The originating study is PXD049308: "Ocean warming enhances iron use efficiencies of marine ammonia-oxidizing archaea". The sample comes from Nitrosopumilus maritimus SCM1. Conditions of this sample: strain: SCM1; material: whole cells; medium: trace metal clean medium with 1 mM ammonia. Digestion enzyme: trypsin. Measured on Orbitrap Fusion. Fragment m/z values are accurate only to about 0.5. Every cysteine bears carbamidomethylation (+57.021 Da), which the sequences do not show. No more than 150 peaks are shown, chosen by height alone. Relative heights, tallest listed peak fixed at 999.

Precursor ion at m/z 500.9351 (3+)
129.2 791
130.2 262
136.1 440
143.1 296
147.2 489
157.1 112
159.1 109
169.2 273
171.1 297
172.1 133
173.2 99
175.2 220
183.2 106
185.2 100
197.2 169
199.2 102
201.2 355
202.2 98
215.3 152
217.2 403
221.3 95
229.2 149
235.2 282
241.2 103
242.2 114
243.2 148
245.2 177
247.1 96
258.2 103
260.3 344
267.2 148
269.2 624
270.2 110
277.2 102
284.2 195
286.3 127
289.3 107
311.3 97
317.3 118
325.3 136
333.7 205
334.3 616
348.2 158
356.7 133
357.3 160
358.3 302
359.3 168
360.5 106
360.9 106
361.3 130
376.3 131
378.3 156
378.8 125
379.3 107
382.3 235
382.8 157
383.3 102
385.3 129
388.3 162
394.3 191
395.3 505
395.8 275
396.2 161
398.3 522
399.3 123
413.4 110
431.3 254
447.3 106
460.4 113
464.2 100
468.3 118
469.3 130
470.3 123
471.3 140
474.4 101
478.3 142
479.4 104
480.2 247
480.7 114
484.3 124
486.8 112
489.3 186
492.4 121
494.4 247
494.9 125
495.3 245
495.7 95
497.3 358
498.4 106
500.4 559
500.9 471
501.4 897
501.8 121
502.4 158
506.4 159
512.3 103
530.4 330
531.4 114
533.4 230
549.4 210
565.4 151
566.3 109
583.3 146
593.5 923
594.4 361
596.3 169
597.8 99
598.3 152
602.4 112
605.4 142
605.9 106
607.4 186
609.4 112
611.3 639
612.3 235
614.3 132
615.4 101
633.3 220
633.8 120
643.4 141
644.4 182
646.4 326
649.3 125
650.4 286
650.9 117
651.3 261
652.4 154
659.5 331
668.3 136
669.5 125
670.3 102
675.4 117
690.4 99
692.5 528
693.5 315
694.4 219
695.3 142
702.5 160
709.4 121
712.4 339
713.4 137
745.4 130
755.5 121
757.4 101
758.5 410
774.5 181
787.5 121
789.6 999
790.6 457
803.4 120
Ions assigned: y1-H2O+ (129.2), y1+ (147.2), y2+ (260.3), b2+ (269.2), y3+ (359.3), y7++ (395.3), b3+ (398.3), b3+ isotope (399.3), b4+ (497.3), y4+ (506.4), y5+ (593.5), y5+ isotope (594.4), b5+ (611.3), b5+ isotope (612.3), y6+ (692.5), b6+ (712.4), b6+ isotope (713.4), y7+ (789.6), y7+ isotope (790.6)
Putative peptide: MHEVNTPVSFVIK
Confidence in the match: 99%
Next best: none in contention
Mods: none; Theoretical neutral mass: 1499.7806 Da; Precursor error: +1.9 ppm; Intensity explained: 27%; Backbone bonds with an ion: 11 of 12; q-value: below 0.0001; Precursor neutral mass: 1499.783 Da; Stretches of unproven order: M1-H2